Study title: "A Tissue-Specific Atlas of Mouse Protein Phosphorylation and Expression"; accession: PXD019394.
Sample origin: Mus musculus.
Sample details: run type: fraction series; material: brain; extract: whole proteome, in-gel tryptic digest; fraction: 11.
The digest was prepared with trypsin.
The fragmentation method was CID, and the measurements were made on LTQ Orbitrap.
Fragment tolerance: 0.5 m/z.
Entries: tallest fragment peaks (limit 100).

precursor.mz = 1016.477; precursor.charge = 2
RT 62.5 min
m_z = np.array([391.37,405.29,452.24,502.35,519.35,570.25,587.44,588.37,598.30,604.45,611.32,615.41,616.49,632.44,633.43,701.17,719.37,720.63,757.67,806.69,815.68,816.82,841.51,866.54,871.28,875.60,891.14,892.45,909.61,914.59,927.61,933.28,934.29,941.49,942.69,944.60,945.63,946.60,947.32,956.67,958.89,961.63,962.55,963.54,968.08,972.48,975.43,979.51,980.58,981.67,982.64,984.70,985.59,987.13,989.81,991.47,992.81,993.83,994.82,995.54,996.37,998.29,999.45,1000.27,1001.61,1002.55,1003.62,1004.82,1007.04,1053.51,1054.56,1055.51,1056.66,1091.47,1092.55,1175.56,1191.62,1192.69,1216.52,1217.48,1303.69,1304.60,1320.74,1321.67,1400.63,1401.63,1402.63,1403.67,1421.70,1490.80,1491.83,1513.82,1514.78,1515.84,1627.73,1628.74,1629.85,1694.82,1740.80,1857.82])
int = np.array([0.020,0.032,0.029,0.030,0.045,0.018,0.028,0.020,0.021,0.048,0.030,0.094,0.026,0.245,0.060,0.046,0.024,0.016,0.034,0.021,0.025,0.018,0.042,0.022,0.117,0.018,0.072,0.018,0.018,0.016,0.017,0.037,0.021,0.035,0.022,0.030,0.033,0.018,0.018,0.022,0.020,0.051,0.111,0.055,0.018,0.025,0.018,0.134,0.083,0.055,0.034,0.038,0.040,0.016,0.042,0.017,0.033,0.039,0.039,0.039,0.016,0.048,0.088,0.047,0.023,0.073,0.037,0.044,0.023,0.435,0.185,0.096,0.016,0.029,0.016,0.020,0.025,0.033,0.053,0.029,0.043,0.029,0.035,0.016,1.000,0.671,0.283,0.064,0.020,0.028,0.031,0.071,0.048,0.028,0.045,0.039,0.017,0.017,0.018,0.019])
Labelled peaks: 611.32 [y4], 841.51 [y6 +TE], 1053.51 [y8 +PD], 1216.52 [y9 +Y], 1303.69 [y10 +S], 1400.63 [y11 +P], 1513.82 [y12 +L], 1627.73 [y13 +N], 871.28 [y14 2+ +L], 405.29 [b3 +YQL], 519.35 [b4 +N], 632.44 [b5 +L], 979.51 [b8 +PSY], 1191.62 [b10 +PD], 1421.70 [b12 +TE], 1694.82 [b14 +C(pam)V], 1857.82 [b15 +Y], 502.35 [b4-NH3], 615.41 [b5-NH3], 961.63 [b8-H2O], 962.55 [b8-NH3], 604.45 [a5], 616.49 [b5-NH3 isotope], 633.43 [b5 isotope], 963.54 [b8-NH3 isotope], 980.58 [b8 isotope], 1054.56 [y8 isotope], 1217.48 [y9 isotope], 1304.60 [y10 isotope], 1401.63 [y11 isotope], 1514.78 [y12 isotope], 1628.74 [y13 isotope]
First choice: YQLNLPSYPDTEC(pam)VYR
Assignment confidence: moderate, 75%
Other contenders: -